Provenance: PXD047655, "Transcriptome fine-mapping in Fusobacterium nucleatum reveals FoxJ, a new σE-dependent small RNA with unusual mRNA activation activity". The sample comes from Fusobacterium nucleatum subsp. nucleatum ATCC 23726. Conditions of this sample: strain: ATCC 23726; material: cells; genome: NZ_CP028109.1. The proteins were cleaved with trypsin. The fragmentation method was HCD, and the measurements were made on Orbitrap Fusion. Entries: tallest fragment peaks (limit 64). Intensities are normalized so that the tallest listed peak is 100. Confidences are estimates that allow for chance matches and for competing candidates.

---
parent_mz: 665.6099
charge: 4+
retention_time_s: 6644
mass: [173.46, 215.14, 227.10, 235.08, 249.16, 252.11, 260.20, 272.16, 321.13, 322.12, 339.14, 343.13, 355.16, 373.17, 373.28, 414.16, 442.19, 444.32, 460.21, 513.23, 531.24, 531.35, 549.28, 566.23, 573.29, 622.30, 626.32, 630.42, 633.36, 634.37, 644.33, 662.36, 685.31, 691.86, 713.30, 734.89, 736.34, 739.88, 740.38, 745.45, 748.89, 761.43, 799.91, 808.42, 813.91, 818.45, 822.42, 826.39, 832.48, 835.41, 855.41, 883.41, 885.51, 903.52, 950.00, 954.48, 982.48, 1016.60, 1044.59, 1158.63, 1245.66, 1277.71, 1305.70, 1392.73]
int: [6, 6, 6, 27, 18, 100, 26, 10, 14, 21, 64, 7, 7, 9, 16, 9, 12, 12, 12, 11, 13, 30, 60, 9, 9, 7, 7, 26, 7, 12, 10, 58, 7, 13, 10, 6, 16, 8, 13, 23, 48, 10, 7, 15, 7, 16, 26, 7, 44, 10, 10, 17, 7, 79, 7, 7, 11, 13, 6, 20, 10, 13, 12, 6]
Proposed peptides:
  NHSPLIVGLGEHQNFIASDVSAILK | confident, 99%
Formula: C119H191N33O36 | Theoretical neutral mass: 2658.4129 Da | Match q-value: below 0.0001 | Protein's organism: Fusobacterium nucleatum | Precursor neutral mass: 2658.410 Da | Residues the ladder does not order: N1-H2, P4-L5, L9-Q13, L24-K25
Annotation:
m/z 260.20: y2 +LK
m/z 373.28: y3 +I
m/z 444.32: y4 +A
m/z 531.35: y5 +S
m/z 630.42: y6 +V
m/z 745.45: y7 +D
m/z 832.48: y8 +S
m/z 903.52: y9 +A
m/z 1016.60: y10 +I
m/z 1277.71: y12 +NF
m/z 950.00: y18 2+
m/z 252.11: b2 +NH
m/z 339.14: b3 +S
m/z 549.28: b5 +PL
m/z 662.36: b6 +I
m/z 761.43: b7 +V
m/z 818.45: b8 +G
m/z 691.86: b13 2+
m/z 748.89: b14 2+ +N
m/z 822.42: b15 2+ +F
m/z 885.51: y9-H2O
m/z 235.08: b2-NH3
m/z 321.13: b3-H2O
m/z 322.12: b3-NH3
m/z 739.88: b14-H2O 2+
m/z 740.38: b14-NH3 2+
m/z 813.91: b15-NH3 2+
m/z 634.37: a6
m/z 272.16: int(IAS)
m/z 373.17: int(ASDV)